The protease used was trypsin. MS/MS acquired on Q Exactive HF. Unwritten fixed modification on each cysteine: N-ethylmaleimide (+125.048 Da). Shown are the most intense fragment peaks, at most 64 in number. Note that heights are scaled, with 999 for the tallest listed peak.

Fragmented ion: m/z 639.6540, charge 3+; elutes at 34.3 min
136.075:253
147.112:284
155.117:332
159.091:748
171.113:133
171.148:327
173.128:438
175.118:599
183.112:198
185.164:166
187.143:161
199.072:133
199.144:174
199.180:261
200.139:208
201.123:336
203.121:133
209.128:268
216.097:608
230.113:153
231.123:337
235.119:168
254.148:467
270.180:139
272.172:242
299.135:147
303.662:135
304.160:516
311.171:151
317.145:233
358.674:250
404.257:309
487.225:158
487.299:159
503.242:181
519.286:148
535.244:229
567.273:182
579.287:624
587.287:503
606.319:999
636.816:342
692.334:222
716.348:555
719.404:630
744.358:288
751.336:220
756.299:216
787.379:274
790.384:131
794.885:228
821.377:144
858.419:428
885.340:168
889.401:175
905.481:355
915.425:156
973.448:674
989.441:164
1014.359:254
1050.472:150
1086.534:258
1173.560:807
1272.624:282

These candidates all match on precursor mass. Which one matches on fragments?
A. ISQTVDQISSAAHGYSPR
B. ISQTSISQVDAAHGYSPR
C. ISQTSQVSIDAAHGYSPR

Option C, ISQTSQVSIDAAHGYSPR. Series b and y, matched ions: 10 for A, 12 for B and 17 for C.

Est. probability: 0.99
Marked peaks: 136.075 Y immonium, 173.128 a2, 175.118 y1, 183.112 b2-H2O, 201.123 b2, 216.097 internal SQ, 230.113 internal QT, 272.172 y2, 299.135 internal SQT-H2O, 311.171 b3-H2O, 317.145 internal SQT, 358.674 y6²⁺, 487.225 y9²⁺, 579.287 y5, 587.287 y11²⁺, 636.816 y12²⁺, 692.334 y13-NH3²⁺, 716.348 y6, 744.358 y14²⁺, 787.379 y7, 794.885 y15²⁺, 858.419 y8, 973.448 y9, 1086.534 y10, 1173.560 y11, 1272.624 y12
Likely interfering peptide: M[+15.9949]HEDINEEWISDKTR/3 at m/z 640.29, with 404.257 y3, 519.286 y4, 606.319 y5, 719.404 y6, 756.299 b6, 885.340 b7, 905.481 y7